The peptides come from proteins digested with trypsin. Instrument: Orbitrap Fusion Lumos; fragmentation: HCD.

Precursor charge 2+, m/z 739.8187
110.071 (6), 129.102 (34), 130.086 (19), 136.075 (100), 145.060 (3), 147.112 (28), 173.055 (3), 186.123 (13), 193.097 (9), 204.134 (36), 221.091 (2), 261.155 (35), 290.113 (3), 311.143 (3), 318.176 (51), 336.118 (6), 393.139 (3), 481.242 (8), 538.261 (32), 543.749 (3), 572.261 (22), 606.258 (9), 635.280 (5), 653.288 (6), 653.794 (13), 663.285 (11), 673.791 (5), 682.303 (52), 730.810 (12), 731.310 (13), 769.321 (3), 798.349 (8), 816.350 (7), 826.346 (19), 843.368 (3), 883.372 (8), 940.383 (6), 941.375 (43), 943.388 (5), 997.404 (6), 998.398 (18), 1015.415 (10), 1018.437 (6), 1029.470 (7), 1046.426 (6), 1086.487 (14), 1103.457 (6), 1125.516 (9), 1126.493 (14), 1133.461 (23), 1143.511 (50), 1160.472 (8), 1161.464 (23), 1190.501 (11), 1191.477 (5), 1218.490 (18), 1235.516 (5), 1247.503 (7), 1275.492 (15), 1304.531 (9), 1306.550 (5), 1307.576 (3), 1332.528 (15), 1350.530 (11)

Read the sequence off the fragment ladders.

Charge 2+ and m/z 739.8187 put the neutral mass of the precursor at 1477.623 Da.

y-ion ladder, read starting at the C-terminus, from H2O plus a proton (19.018):
y1 147.112: +128.094 = K
y2 204.134: +57.022 = G
y3 261.155: +57.021 = G
y4 318.176: +57.021 = G
y5 481.242: +163.066 = Y
y6 538.261: +57.019 = G
y7 653.288: +115.027 = D
y8 816.350: +163.062 = Y
y10 1029.470: +213.120 = a mass that would fit G + R, or N + V
y11 1086.487: +57.017 = G
y12 1143.511: +57.024 = G
End of the y ladder to MH+: 335.12 = unidentified residues

The b series goes from the N-terminus, and its starting value is a proton (1.007):
b2 173.055: +172.048 = a mass that would fit D + G
b3 336.118: +163.063 = Y
b4 393.139: +57.021 = G
b? 663.285: +270.146 = a mass that would fit N + R
b? 826.346: +163.061 = Y
b? 941.375: +115.029 = D
b? 998.398: +57.023 = G
b? 1161.464: +163.066 = Y
b? 1218.490: +57.026 = G
b? 1275.492: +57.002 = G
b? 1332.528: +57.036 = G
Step from the final b ion to the whole peptide (MH+ - H2O): 128.09 = K

The steps fix <172.048>YGG<213.120>YDGYGGGK, where a mass stands for residues that they leave open.

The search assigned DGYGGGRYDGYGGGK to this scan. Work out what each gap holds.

DG accounts for the 172.048 gap (calc. 172.048).
GR accounts for the 213.120 gap (calc. 213.123).
Calculated mass 1477.622 Da; observed 1477.623 Da.

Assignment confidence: 0.99
Matched peaks:
  147.112 y_1
  204.134 y_2
  261.155 y_3
  318.176 y_4
  481.242 y_5
  538.261 y_6
  653.288 y_7
  816.350 y_8
  1029.470 y_10
  1086.487 y_11
  543.749 y_11^2
  1143.511 y_12
  572.261 y_12^2
  653.794 y_13^2
  682.303 y_14^2
  173.055 b_2
  336.118 b_3
  393.139 b_4
  663.285 b_7
  826.346 b_8
  941.375 b_9
  998.398 b_10
  1161.464 b_11
  1218.490 b_12
  1275.492 b_13
  1332.528 b_14
  129.102 y_1-H2O
  130.086 y_1-NH3
  186.123 y_2-H2O
  635.280 y_7-H2O
  798.349 y_8-H2O
  1125.516 y_12-H2O
  1126.493 y_12-NH3
  673.791 y_14-NH3^2
  145.060 a_2
  1133.461 a_11
  1247.503 a_13
  1304.531 a_14
  730.810 parent-H2O^2
  731.310 parent-NH3^2
  193.097 int(GY-CO)
  221.091 int(GY)
  136.075 Y immonium